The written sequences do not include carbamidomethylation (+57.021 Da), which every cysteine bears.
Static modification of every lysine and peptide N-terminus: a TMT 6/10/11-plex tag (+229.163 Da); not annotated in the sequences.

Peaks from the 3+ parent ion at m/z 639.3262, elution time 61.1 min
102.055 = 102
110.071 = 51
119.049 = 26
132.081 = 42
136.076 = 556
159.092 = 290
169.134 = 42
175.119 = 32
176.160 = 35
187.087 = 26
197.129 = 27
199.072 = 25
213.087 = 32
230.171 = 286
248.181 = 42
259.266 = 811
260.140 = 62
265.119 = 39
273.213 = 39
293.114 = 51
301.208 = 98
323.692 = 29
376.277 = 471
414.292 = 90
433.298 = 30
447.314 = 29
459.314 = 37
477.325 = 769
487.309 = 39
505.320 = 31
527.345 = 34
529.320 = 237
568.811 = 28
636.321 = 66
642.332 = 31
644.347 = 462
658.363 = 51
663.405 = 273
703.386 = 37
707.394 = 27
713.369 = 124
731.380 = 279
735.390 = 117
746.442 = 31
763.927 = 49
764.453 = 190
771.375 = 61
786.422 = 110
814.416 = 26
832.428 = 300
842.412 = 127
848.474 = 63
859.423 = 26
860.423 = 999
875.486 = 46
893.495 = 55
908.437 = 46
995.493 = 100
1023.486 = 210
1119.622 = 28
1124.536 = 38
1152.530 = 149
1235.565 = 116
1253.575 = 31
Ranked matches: {"ALDDSEYETWTK": "99%"}
Monoisotopic mass: 1914.9617 Da | Precursor error: -2.6 ppm | Explained intensity: 76% | From protein: Spore coat protein S (cotS, P46914) | Residues whose order the peaks leave open: none
Peaks accounted for:
376.277	y1
477.325	y2
663.405	y3
764.453	y4
893.495	y5
301.208	b1
414.292	b2
529.320	b3
644.347	b4
731.380	b5
860.423	b6
1023.486	b7
1152.530	b8
1253.575	b9
459.314	y2-H2O
323.692	y3-NH3²⁺
746.442	y4-H2O
875.486	y5-H2O
713.369	b5-H2O
842.412	b6-H2O
1235.565	b9-H2O
273.213	a1
703.386	a5
832.428	a6
995.493	a7
1124.536	a8
265.119	int(EY-CO)
293.114	int(EY)
102.055	Imm-E
136.076	Imm-Y
159.092	Imm-W
230.171	whole tag

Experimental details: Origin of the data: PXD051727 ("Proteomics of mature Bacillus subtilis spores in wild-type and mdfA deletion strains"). The analysed material came from Bacillus subtilis PY79. Recorded for this sample: strain: PY79; material: mature spores; extract: high pH reversed-phase peptide fraction; fraction: 1. Protein cleavage by trypsin. The measurements were made on Orbitrap Fusion.